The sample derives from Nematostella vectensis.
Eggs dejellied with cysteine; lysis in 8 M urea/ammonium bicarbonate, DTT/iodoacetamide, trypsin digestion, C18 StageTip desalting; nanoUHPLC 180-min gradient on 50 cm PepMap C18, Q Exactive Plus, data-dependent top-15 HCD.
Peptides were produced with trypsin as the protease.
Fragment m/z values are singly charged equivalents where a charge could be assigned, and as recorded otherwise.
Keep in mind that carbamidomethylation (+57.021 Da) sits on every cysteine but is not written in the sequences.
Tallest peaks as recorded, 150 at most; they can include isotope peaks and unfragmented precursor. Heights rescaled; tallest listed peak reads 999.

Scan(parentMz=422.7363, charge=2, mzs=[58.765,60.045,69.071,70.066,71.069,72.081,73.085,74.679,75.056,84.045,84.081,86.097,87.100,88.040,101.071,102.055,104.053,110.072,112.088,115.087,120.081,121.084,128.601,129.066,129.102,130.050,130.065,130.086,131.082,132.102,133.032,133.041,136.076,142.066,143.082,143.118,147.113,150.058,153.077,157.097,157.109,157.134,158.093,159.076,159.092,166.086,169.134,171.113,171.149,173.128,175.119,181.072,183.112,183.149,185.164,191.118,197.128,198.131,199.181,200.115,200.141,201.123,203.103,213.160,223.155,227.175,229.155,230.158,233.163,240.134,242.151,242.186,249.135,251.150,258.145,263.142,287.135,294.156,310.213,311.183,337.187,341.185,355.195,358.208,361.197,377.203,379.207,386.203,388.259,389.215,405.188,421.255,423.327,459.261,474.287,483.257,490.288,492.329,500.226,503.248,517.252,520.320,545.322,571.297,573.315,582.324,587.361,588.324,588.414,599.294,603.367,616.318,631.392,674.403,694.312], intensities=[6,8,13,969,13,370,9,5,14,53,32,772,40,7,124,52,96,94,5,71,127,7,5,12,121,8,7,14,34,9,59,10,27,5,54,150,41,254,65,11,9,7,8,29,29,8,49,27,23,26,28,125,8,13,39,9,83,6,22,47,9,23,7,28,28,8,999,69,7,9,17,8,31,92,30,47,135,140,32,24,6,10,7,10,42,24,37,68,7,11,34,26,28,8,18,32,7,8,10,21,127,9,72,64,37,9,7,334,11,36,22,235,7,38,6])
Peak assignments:
y1 +M 150.058
y2 +I 263.142
y4 +PV 459.261
b2 +SA 159.076
b3 +Q 287.135
b4 +V 386.203
b5 +P 483.257
b6 +V 582.324
a1 60.045
a2 131.082
a4 358.208
internal PVI 310.213
imm P 70.066
imm V 72.081
imm Q-NH3 84.045
imm L/I 86.097
imm Q 101.071
imm M 104.053
imm P 13C 71.069
imm V 13C 73.085
imm L/I 13C 87.100
Candidate: SAQVPVIM (0.60)